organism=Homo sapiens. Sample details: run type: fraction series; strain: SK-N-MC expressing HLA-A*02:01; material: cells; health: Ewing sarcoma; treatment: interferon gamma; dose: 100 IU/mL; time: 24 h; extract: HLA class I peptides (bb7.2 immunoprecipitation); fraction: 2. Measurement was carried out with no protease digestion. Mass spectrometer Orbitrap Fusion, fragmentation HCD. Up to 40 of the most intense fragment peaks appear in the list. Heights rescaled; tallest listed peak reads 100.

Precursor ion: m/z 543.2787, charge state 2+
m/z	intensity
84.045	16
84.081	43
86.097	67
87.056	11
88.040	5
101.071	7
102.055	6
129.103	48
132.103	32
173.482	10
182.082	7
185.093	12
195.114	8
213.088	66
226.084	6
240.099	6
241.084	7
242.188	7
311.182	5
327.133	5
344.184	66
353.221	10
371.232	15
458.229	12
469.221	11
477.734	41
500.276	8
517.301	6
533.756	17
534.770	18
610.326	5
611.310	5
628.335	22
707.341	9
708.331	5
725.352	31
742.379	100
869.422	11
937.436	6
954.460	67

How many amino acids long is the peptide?
Its length is 9 residues.

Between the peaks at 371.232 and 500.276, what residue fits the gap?
Delta = 129.044; match: glutamate (E) (residue mass 129.043).

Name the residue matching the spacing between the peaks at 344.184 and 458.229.
The gap amounts to 114.045; the matching residue is asparagine (N) at residue mass 114.043.

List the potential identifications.
  KLEEQNPDI (secure, 99%)

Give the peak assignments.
{"84.05": "E-H2O immonium", "84.08": "K-NH3 immonium", "86.10": "L/I immonium", "87.06": "N immonium", "88.04": "D immonium", "101.07": "Q immonium", "102.06": "E immonium", "132.10": "y1", "185.09": "int. PD-CO", "213.09": "int. PD", "242.19": "b2", "327.13": "int. NPD", "344.18": "y3", "353.22": "b3-H2O", "371.23": "b3", "458.23": "y4", "469.22": "b8-NH3++", "477.73": "b8++", "500.28": "b4", "534.77": "precursor-NH3++", "610.33": "b5-H2O", "611.31": "b5-NH3", "628.34": "b5", "725.35": "b6-NH3", "742.38": "b6", "937.44": "b8-NH3", "954.46": "b8"}